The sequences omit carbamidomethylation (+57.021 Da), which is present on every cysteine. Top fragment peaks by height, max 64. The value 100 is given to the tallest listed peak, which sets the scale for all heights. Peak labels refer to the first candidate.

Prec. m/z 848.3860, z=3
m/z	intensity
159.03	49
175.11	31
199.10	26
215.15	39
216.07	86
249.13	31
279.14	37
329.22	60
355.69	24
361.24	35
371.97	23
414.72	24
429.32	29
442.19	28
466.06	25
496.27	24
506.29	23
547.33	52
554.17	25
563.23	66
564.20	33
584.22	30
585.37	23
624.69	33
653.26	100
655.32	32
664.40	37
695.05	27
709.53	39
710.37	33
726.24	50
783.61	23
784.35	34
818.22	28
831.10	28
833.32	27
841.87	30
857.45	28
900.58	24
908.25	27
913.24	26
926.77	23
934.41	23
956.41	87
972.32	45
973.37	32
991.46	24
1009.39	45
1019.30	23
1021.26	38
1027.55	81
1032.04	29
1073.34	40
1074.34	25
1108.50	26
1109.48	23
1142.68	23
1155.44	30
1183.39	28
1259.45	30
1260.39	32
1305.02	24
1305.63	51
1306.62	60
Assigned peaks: y4 (466.06), y5 (563.23), y6 (726.24), y7 (857.45), y7²⁺ (429.32), y8 (972.32), y9 (1073.34), y10 (1259.45), y11²⁺ (695.05), b2 (216.07), b3 (329.22), b4 (442.19), b6 (584.22), b7 (655.32), b12 (1155.44), b2-NH3 (199.10), b5-NH3 (496.27), b17-H2O²⁺ or y15-H2O²⁺ (900.58), imm W (159.03), y5 iso1 (564.20), y8 iso1 (973.37), y9 iso1 (1074.34)
Top candidate: TNLLAAAAGENEEWTDMYPTM(ox)AK
Confidence: 50%
Runners-up: TNLLAAAAGENEEWTDM(ox)YPTMAK (50%)
Source protein: Rubredoxin (HMPREF0389_01209, D6GSX2)
Position in protein: 78-100
Organism: Filifactor alocis

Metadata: The sample under study is from Filifactor alocis. Experimental condition: material: cells; medium: fastidious anaerobe agar; time: 3 days; extract: tryptic digest (PreOmics iST). The digesting enzyme was trypsin. Acquired on Orbitrap Fusion with HCD. Expect fragment mass errors of up to 0.5 m/z.